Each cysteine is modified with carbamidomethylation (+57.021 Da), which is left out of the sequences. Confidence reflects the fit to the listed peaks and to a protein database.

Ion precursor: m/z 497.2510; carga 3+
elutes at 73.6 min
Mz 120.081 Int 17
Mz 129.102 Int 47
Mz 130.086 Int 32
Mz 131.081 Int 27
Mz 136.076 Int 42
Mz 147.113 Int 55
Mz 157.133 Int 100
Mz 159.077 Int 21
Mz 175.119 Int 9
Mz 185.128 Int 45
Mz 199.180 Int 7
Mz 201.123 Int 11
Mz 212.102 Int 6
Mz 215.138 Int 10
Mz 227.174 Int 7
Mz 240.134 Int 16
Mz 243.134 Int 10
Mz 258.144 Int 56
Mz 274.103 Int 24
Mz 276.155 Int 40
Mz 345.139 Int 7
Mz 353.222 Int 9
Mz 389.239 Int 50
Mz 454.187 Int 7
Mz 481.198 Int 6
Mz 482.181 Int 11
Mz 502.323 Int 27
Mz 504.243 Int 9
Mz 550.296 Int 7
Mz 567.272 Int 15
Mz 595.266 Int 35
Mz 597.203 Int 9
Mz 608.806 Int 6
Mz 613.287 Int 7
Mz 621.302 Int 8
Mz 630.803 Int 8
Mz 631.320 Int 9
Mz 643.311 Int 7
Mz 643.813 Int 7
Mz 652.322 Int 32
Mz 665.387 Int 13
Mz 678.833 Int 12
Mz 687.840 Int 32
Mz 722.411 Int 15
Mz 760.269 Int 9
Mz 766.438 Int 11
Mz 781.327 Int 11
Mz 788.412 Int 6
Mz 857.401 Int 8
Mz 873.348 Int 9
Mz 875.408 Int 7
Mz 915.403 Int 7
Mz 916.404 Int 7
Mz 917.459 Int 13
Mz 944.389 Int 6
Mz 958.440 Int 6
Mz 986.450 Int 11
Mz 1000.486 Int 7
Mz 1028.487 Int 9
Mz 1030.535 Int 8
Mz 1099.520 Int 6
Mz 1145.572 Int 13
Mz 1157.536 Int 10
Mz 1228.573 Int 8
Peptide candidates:
1. LASADIETYLLEK with an aluminium ion in place of three protons (+23.958 Da); the site is not settled 0.90
What each peak is: {"129.10": "y1-H2O", "130.09": "y1-NH3", "131.08": "internal-AS-CO", "136.08": "Imm-Y", "147.11": "y1", "157.13": "a2", "159.08": "internal-AS", "185.13": "b2", "199.18": "internal-LL-CO", "215.14": "internal-IE-CO", "227.17": "internal-LL", "243.13": "internal-IE", "258.14": "y2-H2O", "276.16": "y2", "389.24": "y3", "454.19": "a5", "482.18": "b5", "502.32": "y4", "567.27": "a6", "595.27": "b6", "665.39": "y5", "766.44": "y6"}

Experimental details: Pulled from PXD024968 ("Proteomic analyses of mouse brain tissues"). Sample source (organism): Mus musculus. Enzyme used for proteolysis: trypsin. Acquired on Q Exactive HF with HCD.